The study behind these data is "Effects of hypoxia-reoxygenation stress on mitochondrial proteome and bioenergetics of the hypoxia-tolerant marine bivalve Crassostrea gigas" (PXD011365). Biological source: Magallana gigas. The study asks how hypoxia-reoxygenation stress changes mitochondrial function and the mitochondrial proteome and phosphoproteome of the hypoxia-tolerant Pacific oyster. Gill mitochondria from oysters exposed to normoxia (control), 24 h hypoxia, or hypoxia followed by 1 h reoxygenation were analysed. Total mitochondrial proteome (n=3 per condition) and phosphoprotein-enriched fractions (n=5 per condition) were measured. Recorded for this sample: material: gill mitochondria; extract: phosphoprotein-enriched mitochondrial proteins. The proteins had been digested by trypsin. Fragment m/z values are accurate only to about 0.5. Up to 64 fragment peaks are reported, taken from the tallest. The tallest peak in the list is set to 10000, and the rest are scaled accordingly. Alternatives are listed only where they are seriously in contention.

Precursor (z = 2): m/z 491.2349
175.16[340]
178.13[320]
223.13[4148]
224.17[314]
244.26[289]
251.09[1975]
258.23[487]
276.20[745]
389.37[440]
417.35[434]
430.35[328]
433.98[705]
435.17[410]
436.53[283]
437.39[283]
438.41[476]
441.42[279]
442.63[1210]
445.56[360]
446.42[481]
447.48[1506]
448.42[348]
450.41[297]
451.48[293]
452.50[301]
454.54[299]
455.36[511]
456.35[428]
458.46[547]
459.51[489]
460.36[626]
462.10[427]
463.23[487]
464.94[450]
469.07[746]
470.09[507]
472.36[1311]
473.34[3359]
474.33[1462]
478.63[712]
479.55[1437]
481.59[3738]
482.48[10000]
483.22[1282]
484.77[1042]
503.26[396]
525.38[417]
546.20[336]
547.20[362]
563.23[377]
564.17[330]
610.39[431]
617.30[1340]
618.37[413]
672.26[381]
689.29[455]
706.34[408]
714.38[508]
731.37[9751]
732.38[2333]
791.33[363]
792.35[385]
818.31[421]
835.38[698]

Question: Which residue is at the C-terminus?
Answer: Lysine, i.e. K.

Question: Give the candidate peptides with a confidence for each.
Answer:
- SYNNNIEK [very high, 99%]

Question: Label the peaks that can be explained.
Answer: 482.48: precursor-H2O++; 731.37: y6; 223.13: a2; 732.38: y6 M+1; 251.09: b2; 617.30: y5; 483.22: precursor-NH3++; 276.20: y2; 835.38: b7; 714.38: y6-NH3; 258.23: y2-H2O; 689.29: b6-NH3; 389.37: y3; 462.10: b4-NH3; 818.31: b7-NH3; 618.37: y5 M+1; 706.34: b6; 503.26: y4